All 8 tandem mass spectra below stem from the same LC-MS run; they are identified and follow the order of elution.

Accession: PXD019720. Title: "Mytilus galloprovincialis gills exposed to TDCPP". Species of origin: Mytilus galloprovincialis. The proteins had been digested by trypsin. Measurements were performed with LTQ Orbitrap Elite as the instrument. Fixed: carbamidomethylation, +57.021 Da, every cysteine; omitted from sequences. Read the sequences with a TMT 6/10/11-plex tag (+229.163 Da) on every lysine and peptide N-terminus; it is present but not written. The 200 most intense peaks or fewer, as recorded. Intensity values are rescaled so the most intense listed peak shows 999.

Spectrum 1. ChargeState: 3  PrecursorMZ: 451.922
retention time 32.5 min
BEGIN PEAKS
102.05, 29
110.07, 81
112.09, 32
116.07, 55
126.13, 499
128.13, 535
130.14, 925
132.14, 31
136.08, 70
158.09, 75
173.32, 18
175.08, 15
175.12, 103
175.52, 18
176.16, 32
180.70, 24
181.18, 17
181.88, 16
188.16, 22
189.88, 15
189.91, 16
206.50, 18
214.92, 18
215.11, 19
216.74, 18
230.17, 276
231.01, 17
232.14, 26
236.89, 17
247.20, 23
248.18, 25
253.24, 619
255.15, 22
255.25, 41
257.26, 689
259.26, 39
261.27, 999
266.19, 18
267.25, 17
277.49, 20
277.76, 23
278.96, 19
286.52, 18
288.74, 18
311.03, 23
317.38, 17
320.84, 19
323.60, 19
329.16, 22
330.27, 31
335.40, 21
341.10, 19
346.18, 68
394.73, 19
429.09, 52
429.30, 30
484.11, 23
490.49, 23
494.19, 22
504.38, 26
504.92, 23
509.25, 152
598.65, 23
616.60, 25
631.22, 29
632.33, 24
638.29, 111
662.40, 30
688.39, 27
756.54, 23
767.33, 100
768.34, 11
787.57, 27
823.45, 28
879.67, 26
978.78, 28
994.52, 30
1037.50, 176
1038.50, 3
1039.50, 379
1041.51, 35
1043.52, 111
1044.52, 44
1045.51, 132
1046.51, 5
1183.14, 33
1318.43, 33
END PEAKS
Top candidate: KEEYGGGR
Match confidence: fairly confident, 90%
Explained intensity: 39%
Bonds covered: 6 of 7
Fragment assignments:
| m/z | ion |
|---|---|
| 175.12 | y1 |
| 232.14 | y2 |
| 346.18 | y4 |
| 509.25 | y5 |
| 638.29 | y6 |
| 767.33 | y7 |
| 158.09 | y1-NH3 |
| 215.11 | y2-NH3 |
| 329.16 | y4-NH3 |
| 102.05 | imm(E) |
| 112.09 | imm(R-NH3) |
| 136.08 | imm(Y) |
| 230.17 | tag ion |
| 126.13 | reporter ion |
| 128.13 | reporter ion |
| 130.14 | reporter ion |
| 768.34 | y7 M+1 |

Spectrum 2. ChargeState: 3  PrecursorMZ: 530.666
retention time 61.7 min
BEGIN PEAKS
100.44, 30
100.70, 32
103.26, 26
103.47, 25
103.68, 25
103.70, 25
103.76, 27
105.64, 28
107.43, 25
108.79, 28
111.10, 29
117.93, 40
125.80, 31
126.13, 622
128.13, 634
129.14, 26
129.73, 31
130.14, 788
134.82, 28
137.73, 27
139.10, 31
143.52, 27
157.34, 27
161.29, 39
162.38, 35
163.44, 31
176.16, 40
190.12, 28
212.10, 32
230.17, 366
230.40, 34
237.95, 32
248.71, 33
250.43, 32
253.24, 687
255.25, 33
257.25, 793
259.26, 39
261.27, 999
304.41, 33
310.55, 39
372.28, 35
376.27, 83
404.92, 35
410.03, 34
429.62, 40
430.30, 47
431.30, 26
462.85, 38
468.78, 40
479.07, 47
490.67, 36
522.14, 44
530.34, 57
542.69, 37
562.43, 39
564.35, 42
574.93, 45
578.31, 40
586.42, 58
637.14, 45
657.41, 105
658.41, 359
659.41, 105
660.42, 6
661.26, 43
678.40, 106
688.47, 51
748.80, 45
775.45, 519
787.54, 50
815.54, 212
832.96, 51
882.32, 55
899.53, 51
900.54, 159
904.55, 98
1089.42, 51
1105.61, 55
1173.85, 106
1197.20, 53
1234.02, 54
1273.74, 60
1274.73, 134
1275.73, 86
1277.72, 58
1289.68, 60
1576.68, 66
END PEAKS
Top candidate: KIDPNTSK
Match confidence: fairly confident, 90%
Explained intensity: 36%
Bonds covered: 4 of 7
Fragment assignments:
| m/z | ion |
|---|---|
| 376.27 | y1 |
| 564.35 | y3 |
| 678.40 | y4 |
| 775.45 | y5 |
| 815.54 | b3 |
| 787.54 | a3 |
| 230.17 | tag ion |
| 126.13 | reporter ion |
| 128.13 | reporter ion |
| 129.14 | reporter ion |
| 130.14 | reporter ion |

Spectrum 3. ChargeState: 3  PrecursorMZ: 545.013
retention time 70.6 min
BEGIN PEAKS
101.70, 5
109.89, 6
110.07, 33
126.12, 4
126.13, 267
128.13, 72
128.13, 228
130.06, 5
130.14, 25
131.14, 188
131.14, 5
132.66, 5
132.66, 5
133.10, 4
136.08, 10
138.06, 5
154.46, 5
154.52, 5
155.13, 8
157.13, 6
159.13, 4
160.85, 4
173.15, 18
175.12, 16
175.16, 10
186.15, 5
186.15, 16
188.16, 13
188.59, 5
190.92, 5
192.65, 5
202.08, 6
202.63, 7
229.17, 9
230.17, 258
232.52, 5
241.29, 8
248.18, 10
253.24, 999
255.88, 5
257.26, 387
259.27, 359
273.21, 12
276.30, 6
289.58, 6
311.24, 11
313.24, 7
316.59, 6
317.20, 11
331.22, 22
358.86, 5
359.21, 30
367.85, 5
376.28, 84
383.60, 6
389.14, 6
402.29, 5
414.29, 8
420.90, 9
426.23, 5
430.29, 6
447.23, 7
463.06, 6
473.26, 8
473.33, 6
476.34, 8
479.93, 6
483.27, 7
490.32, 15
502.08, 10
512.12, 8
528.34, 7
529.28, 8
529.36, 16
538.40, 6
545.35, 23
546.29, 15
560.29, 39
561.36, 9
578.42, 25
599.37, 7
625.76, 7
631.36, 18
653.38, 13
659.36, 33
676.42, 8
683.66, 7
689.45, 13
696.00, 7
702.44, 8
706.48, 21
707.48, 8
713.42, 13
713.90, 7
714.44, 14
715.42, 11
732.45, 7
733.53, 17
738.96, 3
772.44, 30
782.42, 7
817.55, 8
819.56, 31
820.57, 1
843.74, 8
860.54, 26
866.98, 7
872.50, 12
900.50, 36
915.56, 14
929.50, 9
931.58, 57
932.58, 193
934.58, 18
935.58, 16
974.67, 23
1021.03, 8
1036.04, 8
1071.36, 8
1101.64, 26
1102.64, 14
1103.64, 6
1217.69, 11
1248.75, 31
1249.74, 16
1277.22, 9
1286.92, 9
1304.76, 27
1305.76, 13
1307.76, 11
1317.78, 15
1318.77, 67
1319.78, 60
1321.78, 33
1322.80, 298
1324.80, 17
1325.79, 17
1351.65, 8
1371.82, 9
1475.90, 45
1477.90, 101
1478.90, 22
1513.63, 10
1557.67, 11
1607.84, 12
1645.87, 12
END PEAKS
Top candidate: ENSVLQKK
Match confidence: fairly confident, 90%
Explained intensity: 27%
Bonds covered: 7 of 7
Fragment assignments:
| m/z | ion |
|---|---|
| 376.28 | y1 |
| 733.53 | y2 |
| 974.67 | y4 |
| 359.21 | b1 |
| 473.26 | b2 |
| 560.29 | b3 |
| 659.36 | b4 |
| 772.44 | b5 |
| 900.50 | b6 |
| 331.22 | a1 |
| 631.36 | a4 |
| 872.50 | a6 |
| 230.17 | tag ion |
| 126.12 | reporter ion |
| 126.13 | reporter ion |
| 128.13 | reporter ion |
| 128.13 | reporter ion |
| 130.14 | reporter ion |
| 131.14 | reporter ion |
| 131.14 | reporter ion |

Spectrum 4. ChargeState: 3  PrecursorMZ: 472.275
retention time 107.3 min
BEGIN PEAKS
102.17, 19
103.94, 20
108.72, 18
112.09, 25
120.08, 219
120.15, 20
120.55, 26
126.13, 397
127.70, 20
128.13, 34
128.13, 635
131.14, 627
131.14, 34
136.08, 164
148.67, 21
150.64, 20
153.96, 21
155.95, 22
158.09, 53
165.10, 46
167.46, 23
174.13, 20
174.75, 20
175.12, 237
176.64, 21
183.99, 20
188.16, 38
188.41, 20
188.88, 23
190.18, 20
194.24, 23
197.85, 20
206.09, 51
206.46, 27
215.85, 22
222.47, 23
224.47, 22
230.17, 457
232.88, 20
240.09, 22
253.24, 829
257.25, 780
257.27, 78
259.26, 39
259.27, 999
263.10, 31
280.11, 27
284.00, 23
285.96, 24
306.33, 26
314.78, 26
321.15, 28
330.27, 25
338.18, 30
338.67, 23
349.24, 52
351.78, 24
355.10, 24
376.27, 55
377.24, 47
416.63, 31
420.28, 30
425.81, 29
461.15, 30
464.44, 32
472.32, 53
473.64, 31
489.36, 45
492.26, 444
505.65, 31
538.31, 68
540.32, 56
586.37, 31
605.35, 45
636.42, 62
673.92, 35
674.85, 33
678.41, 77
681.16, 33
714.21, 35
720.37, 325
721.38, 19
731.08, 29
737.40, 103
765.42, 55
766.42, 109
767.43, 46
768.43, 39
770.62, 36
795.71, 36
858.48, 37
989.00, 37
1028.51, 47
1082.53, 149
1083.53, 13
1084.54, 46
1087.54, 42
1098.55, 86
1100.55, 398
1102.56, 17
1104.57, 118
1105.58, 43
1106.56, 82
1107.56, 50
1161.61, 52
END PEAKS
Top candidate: FDLDKYR
Match confidence: fairly confident, 95%
Explained intensity: 39%
Bonds covered: 6 of 6
Fragment assignments:
| m/z | ion |
|---|---|
| 175.12 | y1 |
| 338.18 | y2 |
| 377.24 | b1 |
| 492.26 | b2 |
| 605.35 | b3 |
| 720.37 | b4 |
| 158.09 | y1-NH3 |
| 321.15 | y2-NH3 |
| 678.41 | y3-NH3 |
| 349.24 | a1 |
| 112.09 | imm(R-NH3) |
| 120.08 | imm(F) |
| 136.08 | imm(Y) |
| 230.17 | tag ion |
| 126.13 | reporter ion |
| 128.13 | reporter ion |
| 128.13 | reporter ion |
| 131.14 | reporter ion |
| 131.14 | reporter ion |
| 721.38 | b4 M+1 |

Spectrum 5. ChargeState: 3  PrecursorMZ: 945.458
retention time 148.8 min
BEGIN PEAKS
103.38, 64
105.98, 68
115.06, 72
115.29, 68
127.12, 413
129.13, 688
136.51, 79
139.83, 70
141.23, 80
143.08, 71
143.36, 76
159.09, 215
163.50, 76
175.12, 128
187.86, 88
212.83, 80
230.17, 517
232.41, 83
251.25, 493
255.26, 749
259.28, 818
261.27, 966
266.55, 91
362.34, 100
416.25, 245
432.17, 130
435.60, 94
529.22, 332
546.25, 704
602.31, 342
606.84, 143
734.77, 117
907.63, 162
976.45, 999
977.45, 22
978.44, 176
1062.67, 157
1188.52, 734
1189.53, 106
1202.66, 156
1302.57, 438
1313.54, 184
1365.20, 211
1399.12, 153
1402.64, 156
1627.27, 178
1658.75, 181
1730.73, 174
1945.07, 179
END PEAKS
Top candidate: WADKNECAVNPDWMIPNCR
Match confidence: fairly confident, 90%
Explained intensity: 49%
Bonds covered: 8 of 18
Fragment assignments:
| m/z | ion |
|---|---|
| 175.12 | y1 |
| 546.25 | y4 |
| 976.45 | y7 |
| 1188.52 | y9 |
| 1302.57 | y10 |
| 416.25 | b1 |
| 602.31 | b3 |
| 1202.66 | b6 |
| 432.17 | y3-NH3 |
| 529.22 | y4-NH3 |
| 159.09 | imm(W) |
| 230.17 | tag ion |
| 127.12 | reporter ion |
| 129.13 | reporter ion |
| 977.45 | y7 M+1 |
| 1189.53 | y9 M+1 |

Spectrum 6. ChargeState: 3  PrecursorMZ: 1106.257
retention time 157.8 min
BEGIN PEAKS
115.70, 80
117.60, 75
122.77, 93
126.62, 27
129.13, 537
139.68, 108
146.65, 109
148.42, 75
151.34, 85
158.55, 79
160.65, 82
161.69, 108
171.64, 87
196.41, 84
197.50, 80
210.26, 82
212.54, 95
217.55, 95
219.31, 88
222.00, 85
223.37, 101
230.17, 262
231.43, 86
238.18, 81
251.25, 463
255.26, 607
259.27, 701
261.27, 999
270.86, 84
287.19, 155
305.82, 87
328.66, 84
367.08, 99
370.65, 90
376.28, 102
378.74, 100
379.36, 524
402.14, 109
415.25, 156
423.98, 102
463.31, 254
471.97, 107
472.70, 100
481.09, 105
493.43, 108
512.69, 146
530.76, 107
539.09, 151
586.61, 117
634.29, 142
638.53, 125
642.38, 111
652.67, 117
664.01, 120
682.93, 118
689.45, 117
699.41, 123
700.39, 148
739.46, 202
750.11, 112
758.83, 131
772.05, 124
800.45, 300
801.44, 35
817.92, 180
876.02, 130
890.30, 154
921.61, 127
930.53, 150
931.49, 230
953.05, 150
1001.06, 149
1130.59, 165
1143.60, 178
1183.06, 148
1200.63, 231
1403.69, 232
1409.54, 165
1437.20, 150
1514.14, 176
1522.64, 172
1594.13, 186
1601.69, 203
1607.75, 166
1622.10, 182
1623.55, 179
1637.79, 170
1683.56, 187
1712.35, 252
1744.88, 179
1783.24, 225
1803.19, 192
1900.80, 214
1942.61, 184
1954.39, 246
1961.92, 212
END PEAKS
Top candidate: GQVQGTMPTVSIDKTDGCMIYLSK
Match confidence: fairly confident, 90%
Explained intensity: 18%
Bonds covered: 11 of 23
Fragment assignments:
| m/z | ion |
|---|---|
| 376.28 | y1 |
| 463.31 | y2 |
| 739.46 | y4 |
| 1143.60 | y7 |
| 1200.63 | y8 |
| 287.19 | b1 |
| 415.25 | b2 |
| 642.38 | b4 |
| 699.41 | b5 |
| 800.45 | b6 |
| 931.49 | b7 |
| 230.17 | tag ion |
| 129.13 | reporter ion |
| 801.44 | b6 M+1 |

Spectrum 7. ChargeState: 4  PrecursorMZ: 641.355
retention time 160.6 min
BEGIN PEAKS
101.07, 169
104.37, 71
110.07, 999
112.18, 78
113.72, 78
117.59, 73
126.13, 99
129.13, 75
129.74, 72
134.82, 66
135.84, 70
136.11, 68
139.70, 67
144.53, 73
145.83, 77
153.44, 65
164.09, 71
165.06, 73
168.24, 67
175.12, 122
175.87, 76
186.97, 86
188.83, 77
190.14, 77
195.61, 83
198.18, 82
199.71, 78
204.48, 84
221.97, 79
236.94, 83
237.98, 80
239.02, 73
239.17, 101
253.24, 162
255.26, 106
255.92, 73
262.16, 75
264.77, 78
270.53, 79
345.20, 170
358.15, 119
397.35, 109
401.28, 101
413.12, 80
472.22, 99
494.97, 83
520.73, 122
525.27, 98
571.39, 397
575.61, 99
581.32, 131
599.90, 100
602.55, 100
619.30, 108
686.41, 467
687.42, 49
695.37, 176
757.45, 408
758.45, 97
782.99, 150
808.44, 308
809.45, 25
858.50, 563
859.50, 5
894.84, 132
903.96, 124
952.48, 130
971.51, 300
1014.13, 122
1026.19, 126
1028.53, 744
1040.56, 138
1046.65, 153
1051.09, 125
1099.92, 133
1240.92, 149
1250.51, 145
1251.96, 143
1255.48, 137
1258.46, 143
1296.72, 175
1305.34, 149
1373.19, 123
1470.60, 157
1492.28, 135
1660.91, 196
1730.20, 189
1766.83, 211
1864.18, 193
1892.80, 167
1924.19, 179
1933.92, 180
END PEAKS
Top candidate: DVHNIYGHLVQQATADGLILR
Match confidence: confident, 99%
Explained intensity: 42%
Bonds covered: 12 of 20
Fragment assignments:
| m/z | ion |
|---|---|
| 175.12 | y1 |
| 401.28 | y3 |
| 571.39 | y5 |
| 686.41 | y6 |
| 757.45 | y7 |
| 858.50 | y8 |
| 345.20 | b1 |
| 581.32 | b3 |
| 695.37 | b4 |
| 808.44 | b5 |
| 971.51 | b6 |
| 1028.53 | b7 |
| 1040.56 | y10-NH3 |
| 358.15 | int. YGH |
| 101.07 | imm(Q) |
| 110.07 | imm(H) |
| 126.13 | reporter ion |
| 129.13 | reporter ion |
| 687.42 | y6 M+1 |
| 758.45 | y7 M+1 |
| 809.45 | b5 M+1 |
| 859.50 | y8 M+1 |

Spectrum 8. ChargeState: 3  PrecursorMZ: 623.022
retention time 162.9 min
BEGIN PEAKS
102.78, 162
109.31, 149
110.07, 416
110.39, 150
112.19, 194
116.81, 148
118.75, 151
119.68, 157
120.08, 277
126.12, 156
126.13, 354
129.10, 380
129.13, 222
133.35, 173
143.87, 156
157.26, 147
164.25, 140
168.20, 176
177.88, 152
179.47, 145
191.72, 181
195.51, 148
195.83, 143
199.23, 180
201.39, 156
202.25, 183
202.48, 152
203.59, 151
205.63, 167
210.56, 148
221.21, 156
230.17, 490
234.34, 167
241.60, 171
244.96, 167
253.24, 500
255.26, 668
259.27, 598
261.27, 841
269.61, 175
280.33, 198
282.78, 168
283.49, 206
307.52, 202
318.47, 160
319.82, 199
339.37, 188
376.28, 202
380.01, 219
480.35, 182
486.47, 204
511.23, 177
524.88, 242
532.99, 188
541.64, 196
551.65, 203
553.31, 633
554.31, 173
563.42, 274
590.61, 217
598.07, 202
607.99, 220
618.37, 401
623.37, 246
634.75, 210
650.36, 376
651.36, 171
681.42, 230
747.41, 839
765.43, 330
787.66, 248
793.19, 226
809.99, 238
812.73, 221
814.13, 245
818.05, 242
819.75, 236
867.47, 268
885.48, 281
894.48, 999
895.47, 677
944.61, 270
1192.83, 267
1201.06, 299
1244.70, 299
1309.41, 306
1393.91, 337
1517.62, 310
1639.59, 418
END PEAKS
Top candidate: SITSFEILPPPPPSR
Match confidence: fairly confident, 90%
Explained intensity: 23%
Bonds covered: 6 of 14
Fragment assignments:
| m/z | ion |
|---|---|
| 553.31 | y5 |
| 650.36 | y6 |
| 747.41 | y7 |
| 618.37 | b4 |
| 765.43 | b5 |
| 894.48 | b6 |
| 120.08 | imm(F) |
| 230.17 | tag ion |
| 126.12 | reporter ion |
| 126.13 | reporter ion |
| 129.13 | reporter ion |
| 554.31 | y5 M+1 |
| 651.36 | y6 M+1 |